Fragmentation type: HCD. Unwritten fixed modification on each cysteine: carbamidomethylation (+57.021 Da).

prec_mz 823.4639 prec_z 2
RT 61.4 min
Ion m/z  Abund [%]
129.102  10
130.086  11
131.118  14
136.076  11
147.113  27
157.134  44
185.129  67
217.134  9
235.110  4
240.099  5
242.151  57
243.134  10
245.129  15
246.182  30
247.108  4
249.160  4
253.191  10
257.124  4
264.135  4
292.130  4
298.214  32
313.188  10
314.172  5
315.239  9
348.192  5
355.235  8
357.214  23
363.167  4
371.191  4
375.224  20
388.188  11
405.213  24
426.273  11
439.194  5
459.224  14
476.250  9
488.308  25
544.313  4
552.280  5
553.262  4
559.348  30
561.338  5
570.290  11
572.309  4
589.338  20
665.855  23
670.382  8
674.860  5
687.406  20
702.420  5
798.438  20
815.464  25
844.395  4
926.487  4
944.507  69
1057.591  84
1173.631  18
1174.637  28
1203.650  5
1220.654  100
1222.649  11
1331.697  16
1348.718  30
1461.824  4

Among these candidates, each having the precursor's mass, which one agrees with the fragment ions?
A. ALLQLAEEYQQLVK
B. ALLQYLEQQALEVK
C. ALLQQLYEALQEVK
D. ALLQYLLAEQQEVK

B, peptide ALLQYLEQQALEVK. b and y ion matches: 9 for A, 17 for B, 11 for C and 14 for D.

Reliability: 99%
Peak identities: {"y1-H2O": 129.10, "y1-NH3": 130.09, "Y immonium": 136.08, "y1": 147.11, "a2": 157.13, "b2": 185.13, "int(LQ)": 242.15, "int(LE)": 243.13, "y2": 246.18, "int(QQ)": 257.12, "int(QY-CO)": 264.14, "int(QY)": 292.13, "b3": 298.21, "int(QAL)": 313.19, "int(ALE)": 314.17, "int(LLQ)": 355.24, "y3-H2O": 357.21, "int(LEQ)": 371.19, "y3": 375.22, "int(LQY)": 405.21, "b4": 426.27, "y4": 488.31, "y5": 559.35, "a5": 561.34, "b5-NH3": 572.31, "b5": 589.34, "y11-H2O^2": 665.86, "y6-NH3": 670.38, "y11^2": 674.86, "y6": 687.41, "b6": 702.42, "y7-NH3": 798.44, "y7": 815.46, "y8": 944.51, "y9": 1057.59, "y10": 1220.65, "y11-NH3": 1331.70, "y11": 1348.72}